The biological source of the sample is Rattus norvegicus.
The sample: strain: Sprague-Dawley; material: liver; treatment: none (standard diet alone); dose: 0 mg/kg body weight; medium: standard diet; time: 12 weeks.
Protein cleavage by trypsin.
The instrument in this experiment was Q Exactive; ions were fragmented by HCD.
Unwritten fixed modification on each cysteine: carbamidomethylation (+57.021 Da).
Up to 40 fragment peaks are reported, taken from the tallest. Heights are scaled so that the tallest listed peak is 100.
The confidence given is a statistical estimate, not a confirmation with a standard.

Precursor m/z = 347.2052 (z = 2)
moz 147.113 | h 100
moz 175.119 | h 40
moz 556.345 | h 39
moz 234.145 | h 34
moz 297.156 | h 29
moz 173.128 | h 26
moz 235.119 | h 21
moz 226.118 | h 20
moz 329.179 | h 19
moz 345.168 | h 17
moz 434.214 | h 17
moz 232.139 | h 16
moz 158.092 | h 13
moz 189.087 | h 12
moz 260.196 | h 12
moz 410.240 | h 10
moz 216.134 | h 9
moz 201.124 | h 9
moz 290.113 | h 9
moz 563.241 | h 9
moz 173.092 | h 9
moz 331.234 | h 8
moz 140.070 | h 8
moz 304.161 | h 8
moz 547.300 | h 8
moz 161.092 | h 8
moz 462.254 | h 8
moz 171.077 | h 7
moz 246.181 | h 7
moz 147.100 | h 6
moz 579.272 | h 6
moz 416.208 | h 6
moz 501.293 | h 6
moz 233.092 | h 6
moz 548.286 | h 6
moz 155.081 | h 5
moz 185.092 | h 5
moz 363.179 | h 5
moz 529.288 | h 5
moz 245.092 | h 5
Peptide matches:
1. GAPAHLK (0.85)
Elemental formula: C31H52N10O8
Monoisotopic mass: 692.3970 Da
Explained intensity: 33%
Cleavages seen: 4 of 6
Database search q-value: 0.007
Protein: Friend virus susceptibility 1 (ENSRNOG00000064080, A0A8I6A5K8)
Measured neutral mass: 692.396 Da
Ion assignments:
- y1, 147.113
- b3, 226.118
- y2, 260.196
- b4, 297.156
- b5-H2O, 416.208
- b5, 434.214
- b6-H2O, 529.288
- b6, 547.300